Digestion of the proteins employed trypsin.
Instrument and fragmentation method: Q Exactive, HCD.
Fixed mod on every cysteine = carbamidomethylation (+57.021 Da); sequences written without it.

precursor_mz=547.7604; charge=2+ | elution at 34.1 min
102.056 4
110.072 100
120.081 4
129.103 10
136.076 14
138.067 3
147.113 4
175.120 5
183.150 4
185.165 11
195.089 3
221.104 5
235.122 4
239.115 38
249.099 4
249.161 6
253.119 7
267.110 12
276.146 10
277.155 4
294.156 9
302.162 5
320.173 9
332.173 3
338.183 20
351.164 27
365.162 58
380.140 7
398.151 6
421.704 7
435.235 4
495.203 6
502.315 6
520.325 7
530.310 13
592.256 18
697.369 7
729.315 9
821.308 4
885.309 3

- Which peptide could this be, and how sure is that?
  HEMPPHIYA
Assignment confidence: 99%

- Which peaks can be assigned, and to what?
  immonium E at 102.06; immonium H at 110.07; immonium Y at 136.08; internal-PH at 235.12; a2 at 239.12; b2-H2O at 249.10; internal-IY-CO at 249.16; y2 at 253.12; b2 at 267.11; internal-IY at 277.16; internal-PPH at 332.17; b6 2+ at 365.16; b3-H2O at 380.14; b3 at 398.15; b7 2+ at 421.70; b4 at 495.20; b5 at 592.26; y6 at 697.37; b6 at 729.32

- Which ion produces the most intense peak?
  m/z 110.072 is labelled immonium H, which refers to the immonium ion of histidine.